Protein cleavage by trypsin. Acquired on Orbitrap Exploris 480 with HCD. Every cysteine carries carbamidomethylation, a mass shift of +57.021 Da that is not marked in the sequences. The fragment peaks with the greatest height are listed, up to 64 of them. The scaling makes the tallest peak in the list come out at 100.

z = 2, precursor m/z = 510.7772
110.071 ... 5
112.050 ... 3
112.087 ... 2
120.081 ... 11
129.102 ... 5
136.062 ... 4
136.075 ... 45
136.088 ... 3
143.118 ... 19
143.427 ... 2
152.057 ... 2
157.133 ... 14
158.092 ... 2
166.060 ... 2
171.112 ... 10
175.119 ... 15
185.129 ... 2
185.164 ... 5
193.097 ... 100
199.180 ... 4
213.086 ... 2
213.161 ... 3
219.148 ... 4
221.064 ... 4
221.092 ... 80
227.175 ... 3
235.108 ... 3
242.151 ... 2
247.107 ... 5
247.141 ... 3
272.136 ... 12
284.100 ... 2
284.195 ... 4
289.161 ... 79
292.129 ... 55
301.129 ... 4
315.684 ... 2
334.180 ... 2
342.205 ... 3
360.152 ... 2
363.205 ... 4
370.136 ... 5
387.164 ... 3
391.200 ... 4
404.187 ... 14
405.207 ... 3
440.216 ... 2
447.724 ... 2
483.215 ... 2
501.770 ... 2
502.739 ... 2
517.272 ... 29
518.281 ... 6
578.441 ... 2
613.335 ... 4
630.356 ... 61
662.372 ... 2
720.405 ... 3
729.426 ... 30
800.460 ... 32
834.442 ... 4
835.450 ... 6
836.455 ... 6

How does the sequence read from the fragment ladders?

Precursor at m/z 510.7772 and 2+, hence neutral mass 1019.540 Da.

Reading from the C-terminal end, the y series starts at water plus a proton (19.018):
y1 175.119: +156.101 = R
y2 289.161: +114.042 = N
y3 404.187: +115.026 = D
y4 517.272: +113.085 = L/I
y5 630.356: +113.084 = L/I
y6 729.426: +99.070 = V
y7 800.460: +71.034 = A
Subtracting the last y ion from MH+: 220.09 = a gap that could be G + Y

b ladder (N-terminus first), start = proton (1.007):
b2 221.092: +220.085 = a gap that could be G + Y
b3 292.129: +71.037 = A
b4 391.200: +99.071 = V

Sequence with mass gaps: <gap 220.085>AVLLDNR. I and L are not distinguished.

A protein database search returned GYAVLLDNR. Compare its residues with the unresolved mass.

GY weighs 220.085, for the gap of 220.085.
The whole peptide comes to 1019.540 Da, against 1019.540 measured.

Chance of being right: 0.99
Peak labels:
Imm-R-NH3: 112.09
Imm-Y: 136.08
internal-AV-CO: 143.12
y1-NH3: 158.09
internal-AV: 171.11
y1: 175.12
internal-VL-CO: 185.16
a2: 193.10
internal-LL-CO: 199.18
internal-VL: 213.16
b2: 221.09
internal-LL: 227.18
internal-YA: 235.11
y2-NH3: 272.14
internal-AVL: 284.20
y2: 289.16
b3: 292.13
y5++: 315.68
internal-LLD: 342.21
a4: 363.21
y3-NH3: 387.16
b4: 391.20
y3: 404.19
precursor-H2O++: 501.77
y4: 517.27
y5-NH3: 613.34
y5: 630.36
y6: 729.43
y7: 800.46